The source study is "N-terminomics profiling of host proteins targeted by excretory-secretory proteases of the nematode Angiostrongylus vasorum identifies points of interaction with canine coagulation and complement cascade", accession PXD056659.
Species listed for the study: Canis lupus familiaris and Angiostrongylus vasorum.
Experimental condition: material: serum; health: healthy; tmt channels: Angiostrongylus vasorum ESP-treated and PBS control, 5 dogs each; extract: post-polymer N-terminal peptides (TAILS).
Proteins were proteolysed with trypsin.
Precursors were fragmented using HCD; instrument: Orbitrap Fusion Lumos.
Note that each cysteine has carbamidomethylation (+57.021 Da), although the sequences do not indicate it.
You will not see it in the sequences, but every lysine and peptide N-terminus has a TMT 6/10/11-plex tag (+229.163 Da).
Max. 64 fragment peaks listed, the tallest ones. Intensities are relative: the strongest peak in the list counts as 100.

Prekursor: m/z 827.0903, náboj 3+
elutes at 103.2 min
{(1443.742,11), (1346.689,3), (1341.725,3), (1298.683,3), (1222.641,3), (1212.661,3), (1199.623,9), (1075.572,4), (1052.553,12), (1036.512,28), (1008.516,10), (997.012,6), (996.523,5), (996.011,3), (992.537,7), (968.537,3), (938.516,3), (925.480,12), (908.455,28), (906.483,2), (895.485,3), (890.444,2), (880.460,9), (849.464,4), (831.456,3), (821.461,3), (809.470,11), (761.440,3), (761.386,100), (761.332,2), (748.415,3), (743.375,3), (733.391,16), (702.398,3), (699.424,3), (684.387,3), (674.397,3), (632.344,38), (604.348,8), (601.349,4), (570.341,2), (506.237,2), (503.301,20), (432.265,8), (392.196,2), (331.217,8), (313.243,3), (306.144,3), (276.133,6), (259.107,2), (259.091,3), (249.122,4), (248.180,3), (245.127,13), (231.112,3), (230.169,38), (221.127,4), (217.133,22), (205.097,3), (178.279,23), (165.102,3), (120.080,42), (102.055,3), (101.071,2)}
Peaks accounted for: Imm-Q = 101.071; Imm-E = 102.055; Imm-F = 120.080; int FG = 205.097; int PF-CO = 217.133; int TF-CO = 221.127; tag ion = 230.169; int TF-H2O = 231.112; int PF = 245.127; int TF = 249.122; int EE = 259.091; int FQ = 276.133; int TFG = 306.144; b1 = 331.217; int PFF = 392.196; b2 = 432.265; b3 = 503.301; int PFFN = 506.237; int NEK = 601.349; a4 = 604.348; b4 = 632.344; int NEKT = 702.398; a5 = 733.391; b5-H2O = 743.375; int FNEK = 748.415; b5 = 761.386; y6 = 809.470; a6 = 880.460; b6-H2O = 890.444; b6 = 908.455; y7 = 938.516; int PFFNEK = 992.537; a7 = 1008.516; b7 = 1036.512; y8 = 1052.553; y9 = 1199.623; y10 = 1346.689; y11 = 1443.742
Call: TTAEEFQPFFNEKTFGAG (very strong)
Modifications: only the fixed ones | Elemental formula: C109[13C]8H169N23[15N]2O34 | Precursor error: +0.7 ppm | Matched intensity: 82% | Cleavages seen: 12 of 17 | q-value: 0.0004 | Protein: Prothrombin (F2, A0A8C0SEK6) | Residues: 314-331 | Precursor neutral mass: 2478.249 Da